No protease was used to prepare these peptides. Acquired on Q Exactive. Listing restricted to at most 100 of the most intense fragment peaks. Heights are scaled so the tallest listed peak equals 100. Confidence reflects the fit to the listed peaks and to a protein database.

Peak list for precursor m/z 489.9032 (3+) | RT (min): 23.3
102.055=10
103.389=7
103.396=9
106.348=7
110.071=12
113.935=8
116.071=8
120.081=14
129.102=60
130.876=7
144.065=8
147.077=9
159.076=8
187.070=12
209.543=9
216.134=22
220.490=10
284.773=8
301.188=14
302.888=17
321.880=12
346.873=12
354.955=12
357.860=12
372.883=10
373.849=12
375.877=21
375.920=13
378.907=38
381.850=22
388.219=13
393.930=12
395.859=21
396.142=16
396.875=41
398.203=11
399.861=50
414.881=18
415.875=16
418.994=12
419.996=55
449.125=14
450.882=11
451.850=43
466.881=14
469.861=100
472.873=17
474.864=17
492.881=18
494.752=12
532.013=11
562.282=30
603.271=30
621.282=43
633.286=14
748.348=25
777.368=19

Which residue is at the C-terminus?
P, that is, proline.

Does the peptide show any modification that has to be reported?
No, nothing to report.

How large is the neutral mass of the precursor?
That works out to 1466.688 Da: (m/z − 1.00728) × 3.

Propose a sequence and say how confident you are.
KSSSSGSVGESSSKGP
Match confidence: 99%

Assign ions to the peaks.
Imm-E 102.055, y1 116.071, b2 216.134, y3 301.188, y4 388.219, y6 562.282, b7-H2O 603.271, b7 621.282, y8 748.348, b9 777.368

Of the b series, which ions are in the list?
b2, b7 and b9.

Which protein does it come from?
Keratin, type I cytoskeletal 10 (KRT10, P13645), residues 567 to 582.

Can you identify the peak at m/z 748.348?
Ion y8 is the peak at m/z 748.348: the last 8 residues (GESSSKGP), charge 1+.

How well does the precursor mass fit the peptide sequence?
The m/z calculates to 489.9022, so the error is +2.0 ppm.